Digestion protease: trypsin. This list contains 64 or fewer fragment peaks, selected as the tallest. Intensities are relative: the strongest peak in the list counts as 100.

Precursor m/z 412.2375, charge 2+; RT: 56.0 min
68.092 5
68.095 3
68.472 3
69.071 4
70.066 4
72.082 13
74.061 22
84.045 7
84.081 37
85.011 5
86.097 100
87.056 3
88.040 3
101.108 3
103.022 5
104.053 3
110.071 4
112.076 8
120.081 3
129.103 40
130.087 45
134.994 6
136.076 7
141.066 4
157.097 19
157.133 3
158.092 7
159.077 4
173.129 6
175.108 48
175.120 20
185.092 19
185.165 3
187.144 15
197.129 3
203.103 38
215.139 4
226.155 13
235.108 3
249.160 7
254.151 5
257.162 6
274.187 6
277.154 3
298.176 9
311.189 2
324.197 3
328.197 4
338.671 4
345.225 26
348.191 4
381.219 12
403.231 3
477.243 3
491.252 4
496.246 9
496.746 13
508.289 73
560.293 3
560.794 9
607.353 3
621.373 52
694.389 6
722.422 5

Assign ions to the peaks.
y1 +R = 175.12, y2 +V = 274.19, y3 +A = 345.23, y4 +Y = 508.29, y5 +I = 621.37, y5++ = 311.19, y6 +T = 722.42, b2 +TT = 203.10, y1-NH3 = 158.09, y2-NH3 = 257.16, y3-NH3 = 328.20, b2-H2O = 185.09, b3-H2O = 298.18, a1 = 74.06, a2 = 175.11, precursor-H2O++ = 403.23, int. TI-CO = 187.14, int. TI-H2O = 197.13, int. TI = 215.14, int. YA = 235.11, int. IY-CO = 249.16, int. IY = 277.15, int. IYA = 348.19, immonium V = 72.08, immonium L/I = 86.10, immonium Y = 136.08

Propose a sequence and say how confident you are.
1. TTIYAVR, confident